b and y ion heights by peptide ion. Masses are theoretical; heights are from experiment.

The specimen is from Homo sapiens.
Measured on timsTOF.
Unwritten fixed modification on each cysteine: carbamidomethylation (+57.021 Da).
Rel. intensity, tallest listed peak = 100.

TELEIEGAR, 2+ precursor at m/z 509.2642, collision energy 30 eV
> (344.182) 100 b3
> (545.304) 77 y5
> (787.431) 75 y7
> (674.347) 74 y6
> (473.224) 69 b4
> (432.220) 60 y4
> (303.178) 52 y3
> (246.156) 48 y2
> (231.098) 38 b2
> (715.351) 32 b6
> (916.473) 15 y8

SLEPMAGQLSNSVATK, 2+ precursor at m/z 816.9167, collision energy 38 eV
> (706.373) 100 y7
> (629.296) 48 b6
> (330.166) 44 b3
> (248.160) 40 y2
> (427.219) 37 b4
> (1004.537) 31 y10
> (1303.667) 28 y13
> (558.259) 24 b5
> (1014.492) 24 b10
> (619.341) 24 y6
> (814.376) 22 b8
> (947.516) 21 y9
> (1075.574) 16 y11
> (1206.615) 15 y12
> (819.457) 9 y8

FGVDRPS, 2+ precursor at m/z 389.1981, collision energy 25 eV
> (630.321) 100 y6
> (474.231) 49 y4
> (575.294) 40 b5
> (573.299) 20 y5
> (359.204) 15 y3

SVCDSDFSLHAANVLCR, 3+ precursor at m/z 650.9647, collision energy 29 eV
> (644.335) 100 y11^2
> (802.878) 95 y14^2
> (882.893) 79 y15^2
> (745.364) 59 y13^2
> (570.801) 54 y10^2
> (701.848) 53 y12^2
> (462.165) 44 b4
> (549.197) 40 b5
> (547.302) 38 y4
> (803.419) 33 y7
> (347.138) 32 b3
> (661.345) 32 y5
> (732.382) 29 y6
> (932.427) 27 y16^2
> (664.224) 26 b6
> (448.234) 17 y3
> (1053.562) 15 y9
> (940.478) 14 y8

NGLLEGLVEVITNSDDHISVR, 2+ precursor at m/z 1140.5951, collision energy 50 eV
> (796.456) 100 b8
> (1256.623) 99 y11
> (1042.491) 94 y9
> (1024.567) 62 b10
> (1137.651) 55 b11
> (1355.691) 36 y12